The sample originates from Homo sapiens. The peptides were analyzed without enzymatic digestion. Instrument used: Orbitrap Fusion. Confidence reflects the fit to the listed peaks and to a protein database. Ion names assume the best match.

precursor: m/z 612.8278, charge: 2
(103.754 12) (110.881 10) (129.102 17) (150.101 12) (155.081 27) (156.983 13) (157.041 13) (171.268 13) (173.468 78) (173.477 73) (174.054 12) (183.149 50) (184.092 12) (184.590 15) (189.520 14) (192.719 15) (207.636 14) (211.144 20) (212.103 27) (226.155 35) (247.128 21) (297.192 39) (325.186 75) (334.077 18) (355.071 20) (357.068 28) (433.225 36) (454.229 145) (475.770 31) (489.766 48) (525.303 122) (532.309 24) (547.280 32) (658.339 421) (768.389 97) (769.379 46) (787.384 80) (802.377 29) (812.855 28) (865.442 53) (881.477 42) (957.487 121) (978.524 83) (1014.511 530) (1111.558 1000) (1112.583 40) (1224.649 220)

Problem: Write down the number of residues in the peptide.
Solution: 12 residues long.

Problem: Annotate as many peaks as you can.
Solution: 247.128 (y2) | 658.339 (y6) | 787.384 (y7) | 957.487 (y9) | 1014.511 (y10) | 1111.558 (y11) | 211.144 (b2) | 325.186 (b4) | 978.524 (b10) | 489.766 (b10++) | 769.379 (y7-H2O) | 547.280 (y11-H2O++) | 183.149 (a2) | 297.192 (a4) | 1224.649 (precursor) | 155.081 (int. PG) | 212.103 (int. PGG) | 226.155 (int. PK) | 454.229 (int. PGGLE) | 525.303 (int. PKGEL)

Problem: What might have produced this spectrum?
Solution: LPGGLEPKGELD 99%

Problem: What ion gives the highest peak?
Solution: What appears at m/z 1111.558 is y11, namely the last 11 residues (PGGLEPKGELD), charge 1+.

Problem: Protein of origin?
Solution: Insulin-like growth factor-binding protein 4 (IGFBP4, P22692), residues 237 to 248.

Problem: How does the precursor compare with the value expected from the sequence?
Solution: m/z calculated: 612.8272. Resulting error: +1.0 ppm.